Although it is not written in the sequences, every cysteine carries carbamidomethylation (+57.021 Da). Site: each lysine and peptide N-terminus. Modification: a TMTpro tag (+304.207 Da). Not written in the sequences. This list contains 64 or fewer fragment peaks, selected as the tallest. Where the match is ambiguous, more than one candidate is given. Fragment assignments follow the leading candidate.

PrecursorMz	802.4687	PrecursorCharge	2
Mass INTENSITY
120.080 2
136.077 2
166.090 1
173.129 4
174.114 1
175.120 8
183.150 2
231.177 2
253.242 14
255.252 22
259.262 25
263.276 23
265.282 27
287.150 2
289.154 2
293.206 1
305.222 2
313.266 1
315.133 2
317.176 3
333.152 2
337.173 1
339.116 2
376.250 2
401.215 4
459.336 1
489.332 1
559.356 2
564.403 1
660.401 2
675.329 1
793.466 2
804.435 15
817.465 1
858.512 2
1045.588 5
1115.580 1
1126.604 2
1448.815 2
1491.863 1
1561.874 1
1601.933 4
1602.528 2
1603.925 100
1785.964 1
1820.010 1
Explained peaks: 175.12 -> y1; 559.36 -> y5; 858.51 -> y8; 376.25 -> b1; 489.33 -> b2; 817.47 -> b5; 1045.59 -> b7; 793.47 -> precursor-18^2+; 1603.93 -> precursor
Sequence: AIQEALDLASIR
P(correct): 80%
Close rivals: something else (20%)
Precursor neutral mass: 1602.923 Da

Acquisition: This sample is of Cricetulus griseus origin. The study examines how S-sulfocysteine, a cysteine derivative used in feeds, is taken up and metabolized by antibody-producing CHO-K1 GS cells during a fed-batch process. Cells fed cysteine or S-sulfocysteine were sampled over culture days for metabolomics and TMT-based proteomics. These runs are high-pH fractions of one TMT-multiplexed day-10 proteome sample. Conditions of this sample: run type: fraction series; strain: CHO-K1 GS; material: cells; extract: tryptic peptides, high pH reversed-phase fraction; fraction: fraction 3. The protease here was trypsin. The instrument used was timsTOF Pro.